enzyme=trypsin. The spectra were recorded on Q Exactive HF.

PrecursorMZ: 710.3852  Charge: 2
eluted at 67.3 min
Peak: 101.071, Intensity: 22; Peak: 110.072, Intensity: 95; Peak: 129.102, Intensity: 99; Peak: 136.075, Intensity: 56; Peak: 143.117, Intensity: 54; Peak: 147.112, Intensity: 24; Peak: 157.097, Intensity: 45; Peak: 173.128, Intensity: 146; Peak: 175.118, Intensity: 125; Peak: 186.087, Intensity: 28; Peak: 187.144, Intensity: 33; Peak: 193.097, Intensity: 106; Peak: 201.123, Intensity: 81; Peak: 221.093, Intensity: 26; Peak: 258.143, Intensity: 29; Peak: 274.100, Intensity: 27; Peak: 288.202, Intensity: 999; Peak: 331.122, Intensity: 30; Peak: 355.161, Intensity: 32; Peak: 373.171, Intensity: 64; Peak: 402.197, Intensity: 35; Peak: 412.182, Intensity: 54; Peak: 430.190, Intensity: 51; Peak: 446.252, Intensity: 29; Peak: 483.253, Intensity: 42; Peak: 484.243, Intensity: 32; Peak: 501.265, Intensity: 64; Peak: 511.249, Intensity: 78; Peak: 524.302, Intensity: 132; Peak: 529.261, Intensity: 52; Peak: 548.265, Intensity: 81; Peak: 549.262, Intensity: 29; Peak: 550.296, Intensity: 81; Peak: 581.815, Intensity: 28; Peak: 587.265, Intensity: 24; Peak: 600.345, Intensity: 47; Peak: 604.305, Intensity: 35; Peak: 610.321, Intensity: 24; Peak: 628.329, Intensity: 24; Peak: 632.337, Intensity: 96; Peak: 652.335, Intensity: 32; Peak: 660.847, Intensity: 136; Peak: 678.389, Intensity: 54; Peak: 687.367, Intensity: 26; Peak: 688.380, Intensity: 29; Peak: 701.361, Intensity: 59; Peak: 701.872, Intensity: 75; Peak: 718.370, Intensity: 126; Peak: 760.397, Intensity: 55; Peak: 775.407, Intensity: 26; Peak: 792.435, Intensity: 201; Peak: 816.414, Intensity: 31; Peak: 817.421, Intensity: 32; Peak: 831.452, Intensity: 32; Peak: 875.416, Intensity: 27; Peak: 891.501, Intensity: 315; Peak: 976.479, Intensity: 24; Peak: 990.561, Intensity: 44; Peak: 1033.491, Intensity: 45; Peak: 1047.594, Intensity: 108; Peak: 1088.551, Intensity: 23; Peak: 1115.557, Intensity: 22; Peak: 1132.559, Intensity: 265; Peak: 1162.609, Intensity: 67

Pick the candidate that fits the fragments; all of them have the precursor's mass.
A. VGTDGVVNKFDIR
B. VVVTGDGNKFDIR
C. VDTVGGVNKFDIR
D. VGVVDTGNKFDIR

The peptide is VGTDGVVNKFDIR (A).

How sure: firm
Fragment assignments: {"y2": 288.202, "y7": 891.501, "b11": 1132.559, "y6": 792.435, "y12^2": 660.847, "y9^2": 524.302, "y1": 175.118, "y9": 1047.594, "a2": 129.102, "y11^2": 632.337, "y4": 550.296, "b6-18": 511.249, "prec-17^2": 701.872, "y10": 1162.609, "a6": 501.265, "b4": 373.171, "b5-18": 412.182, "y5": 678.389, "b6": 529.261, "b5": 430.190, "b2": 157.097, "y8": 990.561, "a5": 402.197, "b4-18": 355.161, "y12-17^2": 652.335, "internal GTDG": 331.122, "y7^2": 446.252, "b3": 258.143, "y10^2": 581.815, "internal GTD": 274.100, "y6-17": 775.407, "b7": 628.329, "b7-18": 610.321}